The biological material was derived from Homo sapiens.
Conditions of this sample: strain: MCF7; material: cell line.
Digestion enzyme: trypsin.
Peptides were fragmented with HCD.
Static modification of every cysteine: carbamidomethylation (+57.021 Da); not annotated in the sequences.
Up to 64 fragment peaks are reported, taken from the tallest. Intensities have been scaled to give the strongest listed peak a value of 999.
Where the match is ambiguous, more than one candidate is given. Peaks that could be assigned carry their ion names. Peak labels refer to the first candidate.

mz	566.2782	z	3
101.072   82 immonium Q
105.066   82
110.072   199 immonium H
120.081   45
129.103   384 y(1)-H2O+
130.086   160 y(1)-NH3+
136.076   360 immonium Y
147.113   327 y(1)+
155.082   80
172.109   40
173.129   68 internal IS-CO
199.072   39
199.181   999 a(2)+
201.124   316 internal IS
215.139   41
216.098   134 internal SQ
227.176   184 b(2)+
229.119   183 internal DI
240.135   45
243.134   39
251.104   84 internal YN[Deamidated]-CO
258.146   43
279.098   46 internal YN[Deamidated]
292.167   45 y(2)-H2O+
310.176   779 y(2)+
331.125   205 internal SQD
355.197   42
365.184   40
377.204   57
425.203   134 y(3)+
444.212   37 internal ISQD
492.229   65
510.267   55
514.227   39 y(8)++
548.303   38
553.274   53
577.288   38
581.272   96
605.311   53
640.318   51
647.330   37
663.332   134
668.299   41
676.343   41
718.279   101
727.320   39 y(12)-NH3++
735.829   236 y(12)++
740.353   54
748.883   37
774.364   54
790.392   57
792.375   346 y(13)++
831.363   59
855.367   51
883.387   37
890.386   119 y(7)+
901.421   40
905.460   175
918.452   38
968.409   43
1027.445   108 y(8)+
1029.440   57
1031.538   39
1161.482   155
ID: LISQDIHSNTYN[Deamidated]YK (99%)
PTMs: deamidation on N12 | Formula: C75H113N19O26 | Theoretical neutral mass: 1695.8104 Da | Intensity explained: 71%